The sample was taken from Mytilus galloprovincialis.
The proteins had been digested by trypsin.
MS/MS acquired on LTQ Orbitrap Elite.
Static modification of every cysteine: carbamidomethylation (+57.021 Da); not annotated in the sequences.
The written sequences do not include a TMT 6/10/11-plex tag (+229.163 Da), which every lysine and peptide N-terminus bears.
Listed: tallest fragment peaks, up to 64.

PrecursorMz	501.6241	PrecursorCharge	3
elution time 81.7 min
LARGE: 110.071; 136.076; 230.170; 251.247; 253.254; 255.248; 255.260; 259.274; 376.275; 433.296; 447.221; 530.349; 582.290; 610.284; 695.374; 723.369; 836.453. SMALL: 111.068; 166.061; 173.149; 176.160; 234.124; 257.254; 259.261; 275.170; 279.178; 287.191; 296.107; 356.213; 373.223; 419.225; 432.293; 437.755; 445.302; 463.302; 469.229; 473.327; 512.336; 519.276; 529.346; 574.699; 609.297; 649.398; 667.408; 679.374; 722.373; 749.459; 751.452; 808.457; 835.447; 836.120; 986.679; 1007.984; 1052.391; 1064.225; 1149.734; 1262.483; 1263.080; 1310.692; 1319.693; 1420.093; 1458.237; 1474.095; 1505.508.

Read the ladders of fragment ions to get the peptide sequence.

Converting the precursor at m/z 501.6241 (3+) to neutral mass gives 1501.850 Da.

We read the y series from the C-terminus, starting from water plus a proton (19.018):
y1 376.275: +357.257 = K(+229.16)
y2 433.296: +57.021 = G
y3 530.349: +97.053 = P
y4 667.408: +137.059 = H
Taking the last y ion from MH+ leaves 835.45 = an open gap

Start at 1.007 (a proton) and follow the b series from the N-terminus:
b1 287.191: +286.184 = G with the terminal +229.16
b2 447.221: +160.030 = C(+57.02)
b3 610.284: +163.063 = Y
b4 723.369: +113.085 = L/I
b5 836.453: +113.084 = L/I

The matched sequence, GCYLLHPGK, has a theoretical mass of 1501.848 Da. Note that the steps do not separate L from I.

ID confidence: almost certain, 99%
Ions assigned: 110.071 is immonium H | 136.076 is immonium Y | 230.170 is tag ion | 287.191 is b1 | 376.275 is y1 | 419.225 is a2 | 433.296 is y2 | 447.221 is b2 | 512.336 is y3-H2O | 530.349 is y3 | 582.290 is a3 | 610.284 is b3 | 649.398 is y4-H2O | 667.408 is y4 | 695.374 is a4 | 723.369 is b4 | 808.457 is a5 | 836.453 is b5